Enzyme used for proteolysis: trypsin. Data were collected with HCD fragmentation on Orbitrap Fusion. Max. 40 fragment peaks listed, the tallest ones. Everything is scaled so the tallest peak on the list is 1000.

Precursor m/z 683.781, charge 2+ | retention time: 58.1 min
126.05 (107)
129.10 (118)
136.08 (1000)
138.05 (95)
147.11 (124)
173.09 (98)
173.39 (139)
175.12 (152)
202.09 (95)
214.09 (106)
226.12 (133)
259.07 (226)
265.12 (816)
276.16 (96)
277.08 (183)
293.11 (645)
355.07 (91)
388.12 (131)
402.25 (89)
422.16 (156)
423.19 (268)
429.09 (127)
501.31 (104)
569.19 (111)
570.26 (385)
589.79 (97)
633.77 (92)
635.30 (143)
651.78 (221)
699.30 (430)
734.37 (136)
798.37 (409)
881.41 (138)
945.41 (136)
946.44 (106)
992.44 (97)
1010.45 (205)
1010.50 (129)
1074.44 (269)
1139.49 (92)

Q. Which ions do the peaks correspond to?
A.
- 147.11: y1
- 276.16: y2
- 570.26: y4
- 699.30: y5
- 798.37: y6
- 945.41: y7
- 1074.44: y8
- 293.11: b2
- 422.16: b3
- 569.19: b4
- 129.10: y1-H2O
- 881.41: y7-CH4SO
- 1010.45: y8-CH4SO
- 1139.49: y9-CH4SO
- 265.12: a2
- 651.78: parent-CH4SO++
- 259.07: internal-EM(+15.99)-H2O
- 277.08: internal-EM(+15.99)
- 136.08: imm Y

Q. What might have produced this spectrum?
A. YEEM(+15.99)VEYMEK 0.99